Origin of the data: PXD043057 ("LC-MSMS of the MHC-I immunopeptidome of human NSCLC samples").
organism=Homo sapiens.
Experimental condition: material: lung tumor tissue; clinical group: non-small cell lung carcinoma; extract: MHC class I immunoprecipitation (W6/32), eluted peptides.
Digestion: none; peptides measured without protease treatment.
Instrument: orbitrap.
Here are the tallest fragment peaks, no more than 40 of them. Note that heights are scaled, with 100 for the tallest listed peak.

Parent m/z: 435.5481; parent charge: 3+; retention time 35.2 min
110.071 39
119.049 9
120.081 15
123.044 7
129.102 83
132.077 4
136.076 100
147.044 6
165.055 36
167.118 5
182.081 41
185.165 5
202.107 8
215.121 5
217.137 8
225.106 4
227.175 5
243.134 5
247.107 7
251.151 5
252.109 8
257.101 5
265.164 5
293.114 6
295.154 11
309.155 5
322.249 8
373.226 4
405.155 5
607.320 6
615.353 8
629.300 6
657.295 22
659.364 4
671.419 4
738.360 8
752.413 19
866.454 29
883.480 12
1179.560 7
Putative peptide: KMIELHNQEY 0.99
Error: -0.5 ppm; Share of listed intensity explained: 46%; Bonds covered: 5 of 9; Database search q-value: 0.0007; Protein's organism: Homo sapiens; Measured neutral mass: 1303.622 Da; Residues whose order the peaks leave open: K1-I3, E4-L5, Q8-E9
Fragment annotation:
110.071 39 H immonium
119.049 9 ?
120.081 15 ?
123.044 7 ?
129.102 83 ?
132.077 4 ?
136.076 100 Y immonium
147.044 6 ?
165.055 36 ?
167.118 5 ?
182.081 41 y1
185.165 5 ?
202.107 8 ?
215.121 5 ?
217.137 8 ?
225.106 4 ?
227.175 5 ?
243.134 5 int IE
247.107 7 ?
251.151 5 int LH
252.109 8 int HN
257.101 5 ?
265.164 5 ?
293.114 6 y2-18
295.154 11 ?
309.155 5 ?
322.249 8 ?
373.226 4 b3
405.155 5 ?
607.320 6 ?
615.353 8 b5
629.300 6 ?
657.295 22 ?
659.364 4 ?
671.419 4 ?
738.360 8 ?
752.413 19 b6
866.454 29 b7
883.480 12 ?
1179.560 7 ?